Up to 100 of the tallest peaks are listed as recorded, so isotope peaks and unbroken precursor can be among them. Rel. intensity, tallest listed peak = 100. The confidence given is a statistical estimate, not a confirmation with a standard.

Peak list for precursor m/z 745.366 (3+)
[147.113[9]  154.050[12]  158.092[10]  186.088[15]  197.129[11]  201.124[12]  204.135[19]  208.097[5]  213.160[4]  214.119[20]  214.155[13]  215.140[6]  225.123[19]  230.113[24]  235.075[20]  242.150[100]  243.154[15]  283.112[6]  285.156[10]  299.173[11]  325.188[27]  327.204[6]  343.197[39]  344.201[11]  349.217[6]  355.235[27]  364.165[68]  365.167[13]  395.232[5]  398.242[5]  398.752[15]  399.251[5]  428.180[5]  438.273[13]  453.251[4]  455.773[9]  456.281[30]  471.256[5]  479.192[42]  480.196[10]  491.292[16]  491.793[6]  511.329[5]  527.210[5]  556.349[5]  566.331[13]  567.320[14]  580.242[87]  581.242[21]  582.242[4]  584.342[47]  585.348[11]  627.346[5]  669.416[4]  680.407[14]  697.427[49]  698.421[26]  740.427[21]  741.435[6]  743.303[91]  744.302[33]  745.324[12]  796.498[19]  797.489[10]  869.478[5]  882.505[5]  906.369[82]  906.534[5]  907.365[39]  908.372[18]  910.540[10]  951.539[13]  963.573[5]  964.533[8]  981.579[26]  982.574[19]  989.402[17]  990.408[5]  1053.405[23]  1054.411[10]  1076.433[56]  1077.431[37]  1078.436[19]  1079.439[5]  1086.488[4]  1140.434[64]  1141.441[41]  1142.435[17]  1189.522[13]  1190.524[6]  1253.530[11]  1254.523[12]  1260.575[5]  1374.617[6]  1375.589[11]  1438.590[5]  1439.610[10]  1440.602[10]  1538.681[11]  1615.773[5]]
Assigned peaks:
| m/z | ion |
|---|---|
| 147.113 | y1 |
| 158.092 | internal NA-CO |
| 186.088 | internal NA |
| 197.129 | internal LT-H2O |
| 201.124 | internal LS |
| 204.135 | y2 |
| 213.160 | internal IV |
| 214.119 | internal VN |
| 214.155 | a2 |
| 215.140 | internal LT |
| 225.123 | b2-NH3 |
| 230.113 | internal TQ |
| 235.075 | internal SM[Oxidation] |
| 242.150 | b2 |
| 243.154 | b2+i |
| 285.156 | internal VNA |
| 299.173 | internal NAL |
| 325.188 | internal QLT-H2O |
| 327.204 | internal IVN |
| 343.197 | internal QLT |
| 344.201 | internal QLT+i |
| 355.235 | b3 |
| 364.165 | y3 |
| 365.167 | y3+i |
| 398.242 | internal IVNA |
| 428.180 | internal YYT |
| 438.273 | b4-H2O |
| 456.281 | b4 |
| 471.256 | internal QLTQ |
| 479.192 | y4 |
| 480.196 | y4+i |
| 527.210 | y8²⁺ |
| 556.349 | a5 |
| 566.331 | b5-H2O |
| 567.320 | b5-NH3 |
| 580.242 | y5 |
| 581.242 | y5+i |
| 582.242 | y5+2i |
| 584.342 | b5 |
| 585.348 | b5+i |
| 680.407 | b6-NH3 |
| 697.427 | b6 |
| 743.303 | y6 |
| 744.302 | y6+i |
| 796.498 | b7 |
| 906.369 | y7 |
| 907.365 | y7+i |
| 908.372 | y7+2i |
| 910.540 | b8 |
| 963.573 | b9-H2O |
| 981.579 | b9 |
| 982.574 | b9+i |
| 989.402 | y8-CH4SO |
| 990.408 | y8-CH4SO+i |
| 1053.405 | y8 |
| 1054.411 | y8+i |
| 1076.433 | y9-CH4SO |
| 1077.431 | y9-CH4SO+i |
| 1078.436 | y9-CH4SO+2i |
| 1079.439 | y9-CH4SO+3i |
| 1140.434 | y9 |
| 1141.441 | y9+i |
| 1142.435 | y9+2i |
| 1189.522 | y10-CH4SO |
| 1190.524 | y10-CH4SO+i |
| 1253.530 | y10 |
| 1254.523 | y10+i |
| 1438.590 | y12 |
Sequence: IQLTQIVNALSM[Oxidation]YYTDC[Carbamidomethyl]GK
Est. probability: 99%
Other possibilities: -
Elemental formula: C97H156N24O32S2; Calculated monoisotopic mass: 2233.0759 Da; Protein match: Type II secretion system core protein G (B9G79_10910, A0A1Z3N999); Residues: 47-65; Taxon: Bdellovibrio bacteriovorus

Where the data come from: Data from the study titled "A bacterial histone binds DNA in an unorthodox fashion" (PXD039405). Experimental condition: organism: Bdellovibrio bacteriovorus; material: cells; extract: whole cell extract; method: Q Exactive, HCD, 120 min gradient. Protease: trypsin. These are HCD spectra.